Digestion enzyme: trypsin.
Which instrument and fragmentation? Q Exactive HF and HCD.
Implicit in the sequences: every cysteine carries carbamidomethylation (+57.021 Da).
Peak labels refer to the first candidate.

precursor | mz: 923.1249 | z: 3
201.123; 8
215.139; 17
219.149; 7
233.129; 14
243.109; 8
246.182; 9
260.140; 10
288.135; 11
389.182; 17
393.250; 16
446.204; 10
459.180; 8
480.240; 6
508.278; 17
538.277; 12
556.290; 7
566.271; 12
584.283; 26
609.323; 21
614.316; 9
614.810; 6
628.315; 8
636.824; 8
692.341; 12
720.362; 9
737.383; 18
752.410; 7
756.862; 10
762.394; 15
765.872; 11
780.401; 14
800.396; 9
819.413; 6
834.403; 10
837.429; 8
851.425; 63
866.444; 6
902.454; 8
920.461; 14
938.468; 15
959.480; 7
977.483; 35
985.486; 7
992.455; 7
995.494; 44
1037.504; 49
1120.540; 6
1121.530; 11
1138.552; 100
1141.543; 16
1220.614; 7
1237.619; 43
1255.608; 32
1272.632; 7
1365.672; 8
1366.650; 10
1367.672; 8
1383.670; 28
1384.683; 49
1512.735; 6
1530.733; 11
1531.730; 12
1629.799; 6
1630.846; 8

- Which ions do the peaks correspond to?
  internal VT 201.123
a2 215.139
internal NQ 243.109
y2 246.182
internal TW-CO 260.140
internal TW 288.135
internal PYQ 389.182
y3 393.250
internal GPYQ 446.204
internal NQTD 459.180
y4 508.278
a5 556.290
b5-H2O 566.271
b5 584.283
y5 609.323
b12^2+ 628.315
b13^2+ 692.341
y6-NH3 720.362
y6 737.383
a7 752.410
b14-H2O^2+ 756.862
b7-H2O 762.394
b14^2+ 765.872
b7 780.401
b8-H2O 819.413
y7-NH3 834.403
b8 837.429
y7 851.425
b9-H2O 920.461
b9 938.468
b10-H2O 977.483
y17-H2O^2+ 985.486
b10 995.494
y8 1037.504
y9-H2O 1120.540
y9-NH3 1121.530
y9 1138.552
y10 1237.619
b12 1255.608
b13-H2O 1365.672
b13-NH3 1366.650
y11-NH3 1367.672
b13 1383.670
y11 1384.683
y12 1512.735
b14 1530.733
b14 13C 1531.730
b15 1629.799

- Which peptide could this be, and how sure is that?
  EIGFHPVGTGPYQFVTWNQTDFVK, 99%

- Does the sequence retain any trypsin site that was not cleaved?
  No missed cleavages.

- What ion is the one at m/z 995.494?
  The m/z 995.494 peak is b10, meaning the first 10 residues (EIGFHPVGTG), charge 1+.